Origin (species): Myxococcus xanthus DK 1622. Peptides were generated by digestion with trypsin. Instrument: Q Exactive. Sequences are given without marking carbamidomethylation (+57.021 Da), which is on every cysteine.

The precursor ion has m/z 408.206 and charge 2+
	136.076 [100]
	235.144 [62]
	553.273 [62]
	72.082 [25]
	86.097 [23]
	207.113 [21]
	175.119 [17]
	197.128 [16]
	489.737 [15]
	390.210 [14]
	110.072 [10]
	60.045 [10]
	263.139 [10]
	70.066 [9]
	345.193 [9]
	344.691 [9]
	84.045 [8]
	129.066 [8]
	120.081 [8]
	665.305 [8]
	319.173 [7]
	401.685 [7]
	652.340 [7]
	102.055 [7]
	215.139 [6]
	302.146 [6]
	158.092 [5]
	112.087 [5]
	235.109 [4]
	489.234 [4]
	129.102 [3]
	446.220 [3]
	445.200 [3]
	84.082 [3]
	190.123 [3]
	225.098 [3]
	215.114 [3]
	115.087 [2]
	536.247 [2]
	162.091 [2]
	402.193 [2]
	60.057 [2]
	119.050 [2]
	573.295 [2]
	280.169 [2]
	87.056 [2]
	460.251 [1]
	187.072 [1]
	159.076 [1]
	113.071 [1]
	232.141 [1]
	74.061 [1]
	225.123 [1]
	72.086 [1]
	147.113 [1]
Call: YVYASGR
Certainty: 99%
Other candidates: none in contention
Chemical formula: C37H54N10O11
Share of listed intensity explained: 66%
Backbone bonds with an ion: 6 of 6
From protein: Lipoprotein (MXAN_3102, Q1D7R8)
Protein positions: 304-310
Order not fixed by the main ion series: none
Peak annotations: 60.045 S immonium | 72.082 V immonium | 112.087 R-NH3 immonium | 136.076 Y immonium | 158.092 y1-NH3 | 159.076 int. AS | 175.119 y1 | 207.113 int. YA-CO | 215.114 y2-NH3 | 232.141 y2 | 235.109 int. YA | 235.144 a2 | 263.139 b2 | 302.146 y3-NH3 | 319.173 y3 | 390.210 y4 | 536.247 y5-NH3 | 553.273 y5 | 652.340 y6